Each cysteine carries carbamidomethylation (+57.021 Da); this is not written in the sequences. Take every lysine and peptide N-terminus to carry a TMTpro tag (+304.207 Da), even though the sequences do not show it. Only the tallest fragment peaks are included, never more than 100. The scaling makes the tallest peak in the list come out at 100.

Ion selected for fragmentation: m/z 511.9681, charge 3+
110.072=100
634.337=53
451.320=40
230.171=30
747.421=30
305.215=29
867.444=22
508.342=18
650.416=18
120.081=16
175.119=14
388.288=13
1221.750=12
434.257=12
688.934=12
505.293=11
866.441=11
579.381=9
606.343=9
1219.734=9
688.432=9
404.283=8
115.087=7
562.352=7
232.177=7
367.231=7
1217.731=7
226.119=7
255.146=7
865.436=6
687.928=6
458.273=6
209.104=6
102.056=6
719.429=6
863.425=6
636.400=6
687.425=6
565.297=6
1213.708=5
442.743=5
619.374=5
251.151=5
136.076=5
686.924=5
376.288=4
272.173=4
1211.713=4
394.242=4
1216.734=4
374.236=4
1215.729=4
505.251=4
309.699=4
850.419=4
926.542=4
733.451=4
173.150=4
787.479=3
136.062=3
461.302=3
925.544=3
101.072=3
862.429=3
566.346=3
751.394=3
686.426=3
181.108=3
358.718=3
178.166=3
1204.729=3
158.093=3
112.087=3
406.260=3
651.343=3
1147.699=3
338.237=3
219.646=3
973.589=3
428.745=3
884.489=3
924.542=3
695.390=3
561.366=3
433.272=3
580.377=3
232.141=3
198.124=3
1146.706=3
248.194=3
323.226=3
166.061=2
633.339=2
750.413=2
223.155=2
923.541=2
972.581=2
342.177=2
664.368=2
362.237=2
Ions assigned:
y(1) +K	451.32
y(2) +Q	579.38
y(3) +A	650.42
y(4) +H	787.48
y(4)(2+)	394.24
b(1) +E	434.26
b(2) +A	505.29
b(3) +E	634.34
b(4) +L	747.42
b(5) +H	884.49
b(5)(2+)	442.74
y(2)-H2O	561.37
y(2)-NH3	562.35
a(1)	406.26
a(3)	606.34
a(4)	719.43
imm. Q	101.07
imm. E	102.06
imm. H	110.07
intact tag	305.22
Best match: EAELHAQK
Chance of being right: 0.99
Mods: only the fixed ones; Formula: C55[13C]14H114N14[15N]4O20; Calculated monoisotopic mass: 1532.8808 Da; Precursor error: +1.1 ppm; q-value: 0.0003; Precursor neutral mass: 1532.882 Da; Order not fixed by the main ion series: none

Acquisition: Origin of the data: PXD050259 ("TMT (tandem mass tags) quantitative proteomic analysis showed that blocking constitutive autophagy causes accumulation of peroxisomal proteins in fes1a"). The specimen is from Arabidopsis thaliana. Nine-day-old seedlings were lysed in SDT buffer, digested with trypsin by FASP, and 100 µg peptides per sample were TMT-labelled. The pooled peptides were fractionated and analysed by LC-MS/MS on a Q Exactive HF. Sample details: material: seedlings; medium: MS solid medium. The proteins were cleaved with trypsin. Tandem mass spectra were obtained on Q Exactive HF by means of HCD fragmentation.